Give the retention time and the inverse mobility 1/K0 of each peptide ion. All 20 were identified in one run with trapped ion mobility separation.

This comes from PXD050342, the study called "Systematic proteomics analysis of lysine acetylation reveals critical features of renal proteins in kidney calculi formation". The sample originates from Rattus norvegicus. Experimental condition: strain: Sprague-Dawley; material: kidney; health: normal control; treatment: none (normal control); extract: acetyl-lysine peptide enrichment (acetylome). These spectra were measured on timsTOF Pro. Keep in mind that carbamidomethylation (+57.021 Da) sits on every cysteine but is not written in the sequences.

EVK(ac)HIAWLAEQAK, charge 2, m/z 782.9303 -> 1/K0 1.082, RT 33.4 min
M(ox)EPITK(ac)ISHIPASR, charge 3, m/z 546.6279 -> 1/K0 0.852, RT 27.1 min
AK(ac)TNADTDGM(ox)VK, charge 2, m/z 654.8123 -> 1/K0 0.958, RT 7.9 min
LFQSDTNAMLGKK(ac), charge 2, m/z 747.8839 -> 1/K0 1.034, RT 32.0 min
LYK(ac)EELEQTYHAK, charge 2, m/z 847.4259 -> 1/K0 1.144, RT 25.3 min
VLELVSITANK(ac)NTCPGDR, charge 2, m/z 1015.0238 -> 1/K0 1.180, RT 42.4 min
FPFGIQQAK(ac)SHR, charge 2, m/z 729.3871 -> 1/K0 1.041, RT 31.2 min
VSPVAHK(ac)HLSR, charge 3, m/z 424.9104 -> 1/K0 0.764, RT 8.5 min
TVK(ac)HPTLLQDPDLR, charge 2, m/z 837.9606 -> 1/K0 1.107, RT 29.9 min
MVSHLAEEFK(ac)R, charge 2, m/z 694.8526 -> 1/K0 1.007, RT 25.2 min
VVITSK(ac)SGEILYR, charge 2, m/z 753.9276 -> 1/K0 1.053, RT 35.3 min
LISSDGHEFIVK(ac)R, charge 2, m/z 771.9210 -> 1/K0 1.093, RT 28.0 min
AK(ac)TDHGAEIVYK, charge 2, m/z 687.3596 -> 1/K0 1.017, RT 13.5 min
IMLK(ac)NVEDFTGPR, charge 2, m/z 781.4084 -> 1/K0 1.049, RT 43.1 min
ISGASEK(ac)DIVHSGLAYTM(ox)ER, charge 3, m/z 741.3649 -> 1/K0 0.919, RT 33.9 min
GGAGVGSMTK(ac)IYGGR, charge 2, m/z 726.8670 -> 1/K0 1.018, RT 29.3 min
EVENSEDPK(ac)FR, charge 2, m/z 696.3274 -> 1/K0 0.974, RT 16.7 min
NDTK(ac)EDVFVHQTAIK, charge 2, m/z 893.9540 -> 1/K0 1.140, RT 28.0 min
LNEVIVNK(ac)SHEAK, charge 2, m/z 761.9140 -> 1/K0 1.097, RT 17.3 min
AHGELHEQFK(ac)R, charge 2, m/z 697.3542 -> 1/K0 1.041, RT 9.1 min